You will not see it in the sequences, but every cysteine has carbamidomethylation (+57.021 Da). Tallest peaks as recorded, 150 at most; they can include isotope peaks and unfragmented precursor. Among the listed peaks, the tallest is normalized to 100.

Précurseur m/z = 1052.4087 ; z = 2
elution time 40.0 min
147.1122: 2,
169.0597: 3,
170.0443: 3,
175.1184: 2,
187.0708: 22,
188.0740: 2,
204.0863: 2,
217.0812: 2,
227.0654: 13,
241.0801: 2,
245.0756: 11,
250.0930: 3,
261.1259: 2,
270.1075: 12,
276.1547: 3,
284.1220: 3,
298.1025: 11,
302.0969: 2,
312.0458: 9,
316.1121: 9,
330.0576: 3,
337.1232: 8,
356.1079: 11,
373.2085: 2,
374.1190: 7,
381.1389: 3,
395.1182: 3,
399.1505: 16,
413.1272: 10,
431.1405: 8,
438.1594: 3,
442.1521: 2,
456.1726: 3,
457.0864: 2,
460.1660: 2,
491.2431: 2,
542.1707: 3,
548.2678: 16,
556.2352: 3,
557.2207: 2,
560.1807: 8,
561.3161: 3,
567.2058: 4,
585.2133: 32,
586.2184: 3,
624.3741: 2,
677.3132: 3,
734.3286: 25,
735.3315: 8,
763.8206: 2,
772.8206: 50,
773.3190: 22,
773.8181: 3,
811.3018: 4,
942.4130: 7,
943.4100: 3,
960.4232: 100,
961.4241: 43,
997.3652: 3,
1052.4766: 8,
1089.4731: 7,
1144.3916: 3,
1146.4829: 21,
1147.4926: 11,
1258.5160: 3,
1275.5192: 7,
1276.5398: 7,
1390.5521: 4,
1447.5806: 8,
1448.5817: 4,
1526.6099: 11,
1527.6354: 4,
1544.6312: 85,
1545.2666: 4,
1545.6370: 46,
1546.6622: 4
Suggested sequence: EDEGEPGDEGQ[Deamidated]PEGEGSQEK
Reliability: firm
Modifications: deamidation on Q11; Matched intensity: 87%; Bond coverage: 16 of 19; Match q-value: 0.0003; Precursor neutral mass: 2102.803 Da; Residues whose order the peaks leave open: E1-D2, P12-E13, S17-Q18
Peaks accounted for: 147.11 -> y1 | 276.15 -> y2 | 491.24 -> y4 | 548.27 -> y5 | 677.31 -> y6 | 734.33 -> y7 | 960.42 -> y9 | 1089.47 -> y10 | 1146.48 -> y11 | 1275.52 -> y12 | 1390.55 -> y13 | 1447.58 -> y14 | 1544.63 -> y15 | 772.82 -> y15(2+) | 245.08 -> b2 | 374.12 -> b3 | 431.14 -> b4 | 560.18 -> b5 | 1144.39 -> b11 | 942.41 -> y9-H2O | 1258.52 -> y12-NH3 | 1526.61 -> y15-H2O | 763.82 -> y15-H2O(2+) | 227.07 -> b2-H2O | 356.11 -> b3-H2O | 413.13 -> b4-H2O | 542.17 -> b5-H2O | 217.08 -> a2 | 169.06 -> int EG-H2O | 187.07 -> int EG | 270.11 -> int PGD | 284.12 -> int GEP | 298.10 -> int EGE-H2O | 302.10 -> int DEG | 316.11 -> int EGE | 399.15 -> int EPGD | 456.17 -> int PGDEG | 557.22 -> int PEGEGS | 585.21 -> int PGDEGQ[Deamidated] | 188.07 -> int EG 13C | 586.22 -> int PGDEGQ[Deamidated] 13C | 735.33 -> y7 13C | 773.32 -> y15(2+) 13C | 773.82 -> y15(2+) 13C2 | 943.41 -> y9-H2O 13C | 961.42 -> y9 13C | 1147.49 -> y11 13C | 1448.58 -> y14 13C | 1545.64 -> y15 13C

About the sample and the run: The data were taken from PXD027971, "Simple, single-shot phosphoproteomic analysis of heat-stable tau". The study covers Macaca mulatta and Rattus norvegicus. The sample: material: dorsolateral prefrontal cortex; time: 25.3 years of age; age group: aged; extract: heat-stable fraction, TiO2 phosphopeptide enrichment. Digested with trypsin. Spectrometer: Q Exactive.